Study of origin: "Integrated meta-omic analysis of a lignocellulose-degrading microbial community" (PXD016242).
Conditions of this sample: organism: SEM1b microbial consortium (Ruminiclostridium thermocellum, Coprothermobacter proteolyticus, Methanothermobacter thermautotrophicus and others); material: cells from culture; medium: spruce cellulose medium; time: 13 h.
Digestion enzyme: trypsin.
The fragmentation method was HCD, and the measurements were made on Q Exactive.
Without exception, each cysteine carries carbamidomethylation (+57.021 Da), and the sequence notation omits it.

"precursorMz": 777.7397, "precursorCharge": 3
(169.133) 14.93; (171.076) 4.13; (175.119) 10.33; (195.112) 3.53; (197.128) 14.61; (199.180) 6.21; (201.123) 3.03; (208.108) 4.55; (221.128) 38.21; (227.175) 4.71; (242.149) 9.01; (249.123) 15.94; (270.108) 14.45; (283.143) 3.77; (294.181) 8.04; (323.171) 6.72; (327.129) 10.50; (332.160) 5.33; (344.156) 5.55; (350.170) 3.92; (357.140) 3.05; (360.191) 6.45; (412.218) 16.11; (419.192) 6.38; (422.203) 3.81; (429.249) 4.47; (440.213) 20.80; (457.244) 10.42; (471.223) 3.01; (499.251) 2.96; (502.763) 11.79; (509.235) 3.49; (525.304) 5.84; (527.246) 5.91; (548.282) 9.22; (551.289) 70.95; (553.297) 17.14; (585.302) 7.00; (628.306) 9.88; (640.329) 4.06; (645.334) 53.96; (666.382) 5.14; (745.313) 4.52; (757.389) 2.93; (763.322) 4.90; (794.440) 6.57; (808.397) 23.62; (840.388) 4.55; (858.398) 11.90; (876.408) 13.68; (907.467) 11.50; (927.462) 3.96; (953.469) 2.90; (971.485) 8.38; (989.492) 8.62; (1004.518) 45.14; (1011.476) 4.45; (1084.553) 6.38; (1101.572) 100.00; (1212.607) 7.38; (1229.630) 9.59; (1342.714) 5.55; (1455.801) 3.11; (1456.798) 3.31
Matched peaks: y(1)+ +R (175.12); y(4)+ +PFE (548.28); y(5)+ +P (645.33); y(5)++ (323.17); y(6)+ +Y (808.40); y(7)+ +V (907.47); y(8)+ +P (1004.52); y(8)++ (502.76); y(9)+ +P (1101.57); y(9)++ (551.29); y(10)+ +Q (1229.63); y(11)+ +I (1342.71); y(12)+ +I (1455.80); b(2)+ +TF (249.12); b(3)+ +T (350.17); b(8)+ (763.32); b(9)+ +I (876.41); b(10)+ +I (989.49); y(5)-NH3+ (628.31); b(3)-H2O+ (332.16); b(4)-H2O+ (419.19); b(8)-H2O+ (745.31); b(9)-H2O+ (858.40); b(10)-H2O+ (971.49); a(2)+ (221.13); internal-PV-CO (169.13); internal-PP (195.11); internal-PV (197.13); internal-II-CO (199.18); internal-II (227.18); internal-IQ (242.15); internal-PGD (270.11); internal-PPV (294.18); internal-PGDG (327.13); internal-SPGD (357.14); internal-PVY (360.19); internal-PGDGI (440.21); internal-PPVY (457.24); internal-PPFE (471.22); internal-PGDGII (553.30); y(12)+ isotope (1456.80)
Proposed sequence: TFTSPGDGIIIQPPVYPPFER [near certain]
PTMs: none
Calculated mass: 2330.1947 Da
Mass error: +1.1 ppm
Matched intensity: 84%
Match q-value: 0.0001
Protein match: cysteine-S-conjugate beta-lyase (COPRO5265_1490, B5Y668)
Taxon: Coprothermobacter proteolyticus
Precursor neutral mass: 2330.197 Da